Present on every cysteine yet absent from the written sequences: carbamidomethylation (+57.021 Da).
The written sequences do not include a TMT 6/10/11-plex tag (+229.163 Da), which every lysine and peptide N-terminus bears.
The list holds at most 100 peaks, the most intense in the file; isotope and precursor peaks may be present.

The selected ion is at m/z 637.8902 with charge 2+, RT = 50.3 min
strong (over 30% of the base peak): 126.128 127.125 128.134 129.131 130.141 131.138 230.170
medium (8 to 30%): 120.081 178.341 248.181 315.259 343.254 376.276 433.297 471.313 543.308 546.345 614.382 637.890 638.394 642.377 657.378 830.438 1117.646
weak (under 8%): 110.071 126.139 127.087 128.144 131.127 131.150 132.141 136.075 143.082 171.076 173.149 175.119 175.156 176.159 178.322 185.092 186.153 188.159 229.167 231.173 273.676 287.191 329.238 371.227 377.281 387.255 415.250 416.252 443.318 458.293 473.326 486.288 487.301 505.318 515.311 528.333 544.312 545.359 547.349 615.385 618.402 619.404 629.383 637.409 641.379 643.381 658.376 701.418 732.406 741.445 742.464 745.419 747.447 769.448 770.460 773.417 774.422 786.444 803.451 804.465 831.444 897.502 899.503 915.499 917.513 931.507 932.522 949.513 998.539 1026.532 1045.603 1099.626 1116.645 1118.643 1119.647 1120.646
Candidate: LQGELEK (fairly confident, 95%)
Mass error: +0.9 ppm | Matched intensity: 67%
Peaks accounted for:
mz,ion
376.28,y(1) +K
505.32,y(2) +E
618.40,y(3) +L
747.45,y(4) +E
804.47,y(5) +G
932.52,y(6) +Q
343.25,b(1) +L
471.31,b(2) +Q
528.33,b(3) +G
657.38,b(4) +E
770.46,b(5) +L
899.50,b(6) +E
915.50,y(6)-NH3
315.26,a(1)
443.32,a(2)
629.38,a(4)
742.46,a(5)
637.89,precursor^2
230.17,cleaved tag
126.13,reporter
127.13,reporter
128.13,reporter
129.13,reporter
130.14,reporter
131.14,reporter
131.15,reporter
132.14,reporter isotope
231.17,cleaved tag isotope
377.28,y(1) isotope
619.40,y(3) isotope
638.39,precursor^2 isotope
658.38,b(4) isotope

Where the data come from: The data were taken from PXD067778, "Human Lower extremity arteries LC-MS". Origin (species): Homo sapiens. The sample: material: lower extremity artery. Proteolysis: trypsin. The fragmentation method was HCD, and the measurements were made on TripleTOF 5600.